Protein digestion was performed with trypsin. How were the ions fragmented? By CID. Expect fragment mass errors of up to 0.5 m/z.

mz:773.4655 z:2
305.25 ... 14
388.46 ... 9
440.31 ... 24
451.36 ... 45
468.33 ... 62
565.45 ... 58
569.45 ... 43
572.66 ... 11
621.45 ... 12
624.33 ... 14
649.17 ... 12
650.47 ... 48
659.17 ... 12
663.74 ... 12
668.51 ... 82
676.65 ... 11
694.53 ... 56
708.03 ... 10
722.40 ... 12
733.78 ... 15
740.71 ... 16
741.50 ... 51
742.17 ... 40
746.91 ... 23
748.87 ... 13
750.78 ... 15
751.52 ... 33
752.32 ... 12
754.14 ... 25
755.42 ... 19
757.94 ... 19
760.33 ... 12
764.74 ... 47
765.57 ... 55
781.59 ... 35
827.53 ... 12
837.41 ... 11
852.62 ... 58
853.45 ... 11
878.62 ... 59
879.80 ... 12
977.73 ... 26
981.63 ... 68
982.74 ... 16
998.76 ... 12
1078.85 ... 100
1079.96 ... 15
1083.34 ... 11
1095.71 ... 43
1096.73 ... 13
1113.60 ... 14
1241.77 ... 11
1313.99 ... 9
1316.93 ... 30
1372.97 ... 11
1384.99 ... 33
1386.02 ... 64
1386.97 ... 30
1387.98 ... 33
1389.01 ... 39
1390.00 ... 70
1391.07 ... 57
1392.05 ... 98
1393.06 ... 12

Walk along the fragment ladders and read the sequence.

Taking the precursor at m/z 773.4655 with its charge of 2+, we get a neutral mass of 1544.916 Da.

With water plus a proton (19.018) as the starting point, the y ladder from the C-terminus reads:
y1 451.36: +432.34 = K(+304.21)
y2 565.45: +114.09 = N
y3 694.53: +129.08 = E
y4 765.57: +71.04 = A
y5 878.62: +113.05 = L/I
y6 977.73: +99.11 = V
y7 1078.85: +101.12 = T
Interval from the last y ion to the full peptide (MH+): 467.07 = Y with the terminal +304.21

b series, N-terminal end first, starting from the mass of a proton (1.007):
b1 468.33: +467.32 = Y with the terminal +304.21
b2 569.45: +101.12 = T
b3 668.51: +99.06 = V
b4 781.59: +113.08 = L/I
b5 852.62: +71.03 = A
b6 981.63: +129.01 = E
b7 1095.71: +114.08 = N
Remaining mass between the last b ion and MH+ - H2O: 432.20 = K(+304.21)

The match is (tmtpro)-YTVLAENK(tmtpro) (calculated mass 1544.906 Da). The masses do not tell L from I, so that choice is not read from the ladders.

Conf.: 99%
Fragment annotation: {"y1": 451.36, "y2": 565.45, "y3": 694.53, "y4": 765.57, "y5": 878.62, "y6": 977.73, "y7": 1078.85, "b1": 468.33, "b2": 569.45, "b3": 668.51, "b4": 781.59, "b5": 852.62, "b6": 981.63, "b7": 1095.71, "b3-H2O": 650.47, "a1": 440.31, "p-H2O++": 764.74, "b5 13C": 853.45, "y5 13C": 879.80, "b6 13C": 982.74, "y7 13C": 1079.96, "b7 13C": 1096.73}